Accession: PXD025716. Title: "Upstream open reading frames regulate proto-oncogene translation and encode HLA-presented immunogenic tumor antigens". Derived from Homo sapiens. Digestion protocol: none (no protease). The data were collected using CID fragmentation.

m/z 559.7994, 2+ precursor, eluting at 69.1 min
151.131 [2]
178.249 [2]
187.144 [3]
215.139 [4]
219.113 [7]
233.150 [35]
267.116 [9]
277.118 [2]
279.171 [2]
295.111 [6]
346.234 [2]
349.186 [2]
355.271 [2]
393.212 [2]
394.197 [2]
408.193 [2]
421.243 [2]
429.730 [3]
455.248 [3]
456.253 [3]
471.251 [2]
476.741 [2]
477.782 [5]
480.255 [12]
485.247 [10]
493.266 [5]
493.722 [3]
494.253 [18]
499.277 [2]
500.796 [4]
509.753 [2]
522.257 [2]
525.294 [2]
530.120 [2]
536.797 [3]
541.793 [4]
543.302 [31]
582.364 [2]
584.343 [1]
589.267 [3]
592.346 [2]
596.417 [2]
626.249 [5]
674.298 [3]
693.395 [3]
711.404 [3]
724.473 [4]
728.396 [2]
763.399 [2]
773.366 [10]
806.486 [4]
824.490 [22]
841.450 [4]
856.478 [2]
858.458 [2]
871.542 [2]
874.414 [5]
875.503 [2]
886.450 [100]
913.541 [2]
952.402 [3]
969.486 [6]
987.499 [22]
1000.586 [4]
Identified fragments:
233.150 → y2
346.234 → y3
582.364 → y5
711.404 → y6
824.490 → y7
295.111 → b2
408.193 → b3
674.298 → b5
773.366 → b6
886.450 → b7
987.499 → b8
494.253 → b8²⁺
215.139 → y2-H2O
693.395 → y6-H2O
806.486 → y7-H2O
969.486 → b8-H2O
485.247 → b8-H2O²⁺
267.116 → a2
858.458 → a7
Best candidate: YMLEHVITL (prob. 99%)
PTMs: none
Chemical formula: C52H83N11O14S
Theoretical neutral mass: 1117.5842 Da
Precursor mass error: +0.1 ppm
Intensity explained: 62%
Bond coverage: 7 of 8
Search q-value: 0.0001
From protein: Kinetochore-associated protein 1 (KNTC1, P50748)
Location: 1575-1583
Protein's organism: Homo sapiens
Looks chimeric with: KLLQLQEVF (2+, m/z 559.33): b3 355.271, y3 394.197, y4 522.257, b5 596.417, b6 724.473, y6 763.399